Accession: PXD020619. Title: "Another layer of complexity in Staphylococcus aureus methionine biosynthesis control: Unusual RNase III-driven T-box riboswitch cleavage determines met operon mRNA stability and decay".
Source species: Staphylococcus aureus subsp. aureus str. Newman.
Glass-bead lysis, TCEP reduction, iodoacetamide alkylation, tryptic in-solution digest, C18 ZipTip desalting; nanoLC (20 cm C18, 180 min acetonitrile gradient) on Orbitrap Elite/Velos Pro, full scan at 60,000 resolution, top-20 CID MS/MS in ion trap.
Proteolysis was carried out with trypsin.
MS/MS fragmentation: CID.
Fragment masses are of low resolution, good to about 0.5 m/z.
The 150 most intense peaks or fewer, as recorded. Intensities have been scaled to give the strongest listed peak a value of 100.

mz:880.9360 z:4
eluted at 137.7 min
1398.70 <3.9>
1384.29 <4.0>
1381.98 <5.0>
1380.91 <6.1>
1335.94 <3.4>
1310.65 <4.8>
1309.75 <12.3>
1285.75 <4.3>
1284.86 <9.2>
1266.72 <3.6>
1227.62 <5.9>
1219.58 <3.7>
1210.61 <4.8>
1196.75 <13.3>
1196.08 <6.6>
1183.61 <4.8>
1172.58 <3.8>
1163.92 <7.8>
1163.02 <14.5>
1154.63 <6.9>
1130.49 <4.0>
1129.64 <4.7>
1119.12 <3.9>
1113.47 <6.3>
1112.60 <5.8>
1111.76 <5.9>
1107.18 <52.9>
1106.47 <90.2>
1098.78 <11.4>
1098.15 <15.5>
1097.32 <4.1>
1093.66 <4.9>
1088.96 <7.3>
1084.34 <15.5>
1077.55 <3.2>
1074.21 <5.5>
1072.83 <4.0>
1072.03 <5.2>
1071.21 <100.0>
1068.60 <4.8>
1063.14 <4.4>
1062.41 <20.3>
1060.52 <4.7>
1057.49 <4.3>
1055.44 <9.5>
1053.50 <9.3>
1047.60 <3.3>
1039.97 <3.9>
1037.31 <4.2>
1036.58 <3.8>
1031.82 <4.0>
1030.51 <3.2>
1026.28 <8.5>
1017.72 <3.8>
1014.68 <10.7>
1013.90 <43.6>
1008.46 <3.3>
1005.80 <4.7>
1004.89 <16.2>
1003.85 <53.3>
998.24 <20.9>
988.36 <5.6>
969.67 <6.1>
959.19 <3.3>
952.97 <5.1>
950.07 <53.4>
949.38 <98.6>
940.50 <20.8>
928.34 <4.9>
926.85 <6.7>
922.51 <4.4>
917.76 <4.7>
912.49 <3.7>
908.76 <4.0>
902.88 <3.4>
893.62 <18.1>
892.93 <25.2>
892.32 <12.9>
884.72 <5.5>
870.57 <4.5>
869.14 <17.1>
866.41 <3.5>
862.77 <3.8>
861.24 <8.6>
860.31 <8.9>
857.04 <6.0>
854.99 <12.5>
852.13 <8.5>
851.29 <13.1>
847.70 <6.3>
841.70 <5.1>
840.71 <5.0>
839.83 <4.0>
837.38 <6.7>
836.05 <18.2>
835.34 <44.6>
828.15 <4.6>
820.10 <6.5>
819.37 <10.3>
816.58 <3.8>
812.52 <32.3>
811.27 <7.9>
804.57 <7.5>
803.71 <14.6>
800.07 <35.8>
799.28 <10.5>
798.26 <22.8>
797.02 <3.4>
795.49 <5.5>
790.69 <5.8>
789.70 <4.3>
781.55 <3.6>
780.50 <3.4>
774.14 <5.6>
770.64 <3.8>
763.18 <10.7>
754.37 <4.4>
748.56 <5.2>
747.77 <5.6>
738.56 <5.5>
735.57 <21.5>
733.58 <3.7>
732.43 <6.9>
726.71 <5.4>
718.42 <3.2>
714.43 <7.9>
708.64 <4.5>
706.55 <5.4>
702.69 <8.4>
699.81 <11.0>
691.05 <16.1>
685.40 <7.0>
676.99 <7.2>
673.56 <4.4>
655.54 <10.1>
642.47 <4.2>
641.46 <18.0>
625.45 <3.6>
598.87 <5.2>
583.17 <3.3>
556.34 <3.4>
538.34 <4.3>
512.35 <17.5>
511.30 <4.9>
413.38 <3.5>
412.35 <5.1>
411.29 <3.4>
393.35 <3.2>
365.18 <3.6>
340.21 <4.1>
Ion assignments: 1071.21 y18^2, 949.38 y16^2, 1106.47 y19^2, 1003.85 y26^3, 835.34 y14^2, 1013.90 y17^2, 800.07 y13^2, 812.52 b14^2, 892.93 y15^2, 735.57 y12^2, 940.50 y16-H2O^2, 512.35 b4, 869.14 b15^2, 691.05 b12^2, 1084.34 y8, 1163.02 y20^2, 1196.75 b10, 851.29 b7 or y22-H2O^3, 1309.75 b11, 699.81 y11^2, 655.54 b11^2, 1284.86 y10 or y22^2, 412.35 y3, 1310.65 b11 iso1, 1183.61 y9, 1398.70 y11
Call: FK[Label:13C(6)15N(2)]EVPELTDEIANELDAEANTVDEYK[Label:13C(6)15N(2)]ENLR[Label:13C(6)15N(4)]
Confidence: very strong
Other candidates: none
Elemental formula: C133[13C]18H236N30[15N]8O57; Precursor mass error: +1.3 ppm; Share of listed intensity explained: 45%; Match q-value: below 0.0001; Source protein: Trigger factor (tig, A6QHK9); Residues: 244-273; Protein's organism: Staphylococcus aureus; Order not fixed by the main ion series: F1-V4, P5-E10, N20-T21, D23-E27, N28-R30